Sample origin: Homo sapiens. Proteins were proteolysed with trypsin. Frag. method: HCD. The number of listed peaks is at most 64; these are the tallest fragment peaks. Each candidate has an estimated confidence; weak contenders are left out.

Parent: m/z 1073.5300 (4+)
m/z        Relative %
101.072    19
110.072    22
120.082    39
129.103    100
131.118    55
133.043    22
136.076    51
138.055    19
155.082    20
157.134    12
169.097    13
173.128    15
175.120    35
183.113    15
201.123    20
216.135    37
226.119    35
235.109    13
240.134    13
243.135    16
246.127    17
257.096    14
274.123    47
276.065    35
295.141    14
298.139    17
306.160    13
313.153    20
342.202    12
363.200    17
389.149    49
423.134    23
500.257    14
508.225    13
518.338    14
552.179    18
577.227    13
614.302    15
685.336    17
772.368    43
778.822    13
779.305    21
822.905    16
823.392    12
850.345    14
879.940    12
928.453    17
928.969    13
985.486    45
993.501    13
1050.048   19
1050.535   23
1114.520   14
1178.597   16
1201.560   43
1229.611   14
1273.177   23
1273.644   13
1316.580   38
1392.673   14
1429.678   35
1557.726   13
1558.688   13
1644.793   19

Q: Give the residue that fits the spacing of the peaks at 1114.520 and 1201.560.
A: The spacing of 87.040 matches serine (S), whose residue mass is 87.032.

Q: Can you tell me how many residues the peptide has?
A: Length: 40 residues.

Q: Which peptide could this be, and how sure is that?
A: IC(cam)DFENASKPQSIQESTGSIIEVLSKIDSEGGVSANHTSR - 99%

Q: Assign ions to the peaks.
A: immonium Q 101.072; immonium H 110.072; immonium F 120.082; immonium C(cam) 133.043; SI-28 internal 173.128; y1 175.120; SI-18 internal 183.113; SI internal 201.123; SK internal 216.135; PQ internal 226.119; IE internal 243.135; a2 246.127; b2 274.123; C(cam)D internal 276.065; PQS-18 internal 295.141; PQS internal 313.153; IEV internal 342.202; y3 363.200; b3 389.149; C(cam)DF internal 423.134; y4 500.257; C(cam)DFE internal 552.179; y5 614.302; y6 685.336; y7 772.368; b6 779.305; y16^2 822.905; b7 850.345; y9 928.453; y18^2 928.969; y10 985.486; y19^2 993.501; y20^2 1050.048; y11 1114.520; y23^2 1178.597; y12 1201.560; y13 1316.580; y27-17^2 1392.673; y14 1429.678; y16 1644.793

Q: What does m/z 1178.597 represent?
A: It is y23^2 at m/z 1178.597: the last 23 residues (GSIIEVLSKIDSEGGVSANHTSR), charge 2+.

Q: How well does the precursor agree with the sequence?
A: We calculate m/z 1073.5250, so the error is +4.6 ppm.

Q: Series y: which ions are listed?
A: y1, y3, y4, y5, y6, y7, y9, y10, y11, y12, y13, y14, y16, y18, y19, y20 and y23.